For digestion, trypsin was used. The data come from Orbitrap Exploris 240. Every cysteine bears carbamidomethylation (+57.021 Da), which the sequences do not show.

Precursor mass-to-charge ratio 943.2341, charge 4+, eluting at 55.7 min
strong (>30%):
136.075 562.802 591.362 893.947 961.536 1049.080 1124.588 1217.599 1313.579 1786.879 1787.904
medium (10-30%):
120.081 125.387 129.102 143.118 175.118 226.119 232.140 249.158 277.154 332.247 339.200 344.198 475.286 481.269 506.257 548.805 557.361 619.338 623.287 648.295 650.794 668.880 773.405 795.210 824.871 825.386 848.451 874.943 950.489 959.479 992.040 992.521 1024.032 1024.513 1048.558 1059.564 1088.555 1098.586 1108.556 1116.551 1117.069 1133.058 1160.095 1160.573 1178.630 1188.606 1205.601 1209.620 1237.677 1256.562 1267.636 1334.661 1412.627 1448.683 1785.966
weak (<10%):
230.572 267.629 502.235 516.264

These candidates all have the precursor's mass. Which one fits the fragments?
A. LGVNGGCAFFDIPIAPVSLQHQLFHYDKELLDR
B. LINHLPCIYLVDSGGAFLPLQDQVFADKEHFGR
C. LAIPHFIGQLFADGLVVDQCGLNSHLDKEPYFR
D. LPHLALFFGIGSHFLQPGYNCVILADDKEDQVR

The answer is LINHLPCIYLVDSGGAFLPLQDQVFADKEHFGR, option B. Matching the b and y ions to the spectrum gives 2 for A, 24 for B, 1 for C and 4 for D.

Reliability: confident, 99%
Peak assignments:
175.118 → y1+
232.140 → y2+
516.264 → y4+
773.405 → y6+
959.479 → y8+
1205.601 → y10+
1448.683 → y12+
1786.879 → y15+
893.947 → y15++
950.489 → y16++
1024.032 → y17++
1116.551 → y20++
1160.095 → y21++
1217.599 → y22++
591.362 → b5+
848.451 → b7+
961.536 → b8+
481.269 → b8++
1124.588 → b9+
562.802 → b9++
1237.677 → b10+
619.338 → b10++
668.880 → b11++
992.521 → b18++
249.158 → int IY-CO
277.154 → int IY
339.200 → int PLQ
120.081 → imm F
136.075 → imm Y